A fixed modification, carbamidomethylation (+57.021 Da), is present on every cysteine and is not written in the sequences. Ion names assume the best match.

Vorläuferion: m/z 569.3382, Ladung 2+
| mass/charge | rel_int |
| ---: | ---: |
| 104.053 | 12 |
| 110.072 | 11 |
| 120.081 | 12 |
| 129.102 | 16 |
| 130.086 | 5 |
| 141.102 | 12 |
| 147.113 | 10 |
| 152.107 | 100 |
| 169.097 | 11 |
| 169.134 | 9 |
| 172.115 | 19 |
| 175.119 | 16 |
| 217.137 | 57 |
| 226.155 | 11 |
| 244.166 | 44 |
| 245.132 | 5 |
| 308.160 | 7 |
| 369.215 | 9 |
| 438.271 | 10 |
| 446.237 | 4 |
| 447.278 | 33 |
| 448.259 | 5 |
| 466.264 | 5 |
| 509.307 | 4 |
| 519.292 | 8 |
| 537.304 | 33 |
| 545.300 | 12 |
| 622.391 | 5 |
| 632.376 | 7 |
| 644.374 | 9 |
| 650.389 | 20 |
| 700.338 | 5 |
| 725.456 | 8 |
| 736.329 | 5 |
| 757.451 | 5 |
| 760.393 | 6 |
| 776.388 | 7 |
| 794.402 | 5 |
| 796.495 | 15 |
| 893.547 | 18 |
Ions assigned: 147.11 (y1+) | 244.17 (y2+) | 725.46 (y6+) | 796.50 (y7+) | 893.55 (y8+) | 447.28 (y8++) | 245.13 (b2+) | 129.10 (y1-H2O+) | 130.09 (y1-NH3+) | 226.16 (y2-H2O+) | 438.27 (y8-H2O++) | 217.14 (a2+) | 369.22 (int(ATK(+68.03))) | 466.26 (int(PATK(+68.03))) | 537.30 (int(PATK(+68.03)A)) | 650.39 (int(PATK(+68.03)AI)) | 104.05 (immonium M)
Shortlist:
  MLPATK(+68.03)AIPK (prob. 99%)
Modifications: crotonylation on K6
Molecular formula: C53H92N12O13S
Monoisotopic mass: 1136.6628 Da
Error: -0.8 ppm
Explained intensity: 52%
Precursor neutral mass: 1136.662 Da
Residues whose order the peaks leave open: M1-L2, T5-I8

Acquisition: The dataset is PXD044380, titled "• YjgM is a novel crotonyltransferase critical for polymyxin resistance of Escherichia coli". The sample material stems from Escherichia coli. Sample conditions: material: whole-cell protein; genotype: wild type; extract: crotonyl-lysine peptide enrichment. Proteolysis was carried out with trypsin. Instrument used: Q Exactive. Fragmentation used: HCD.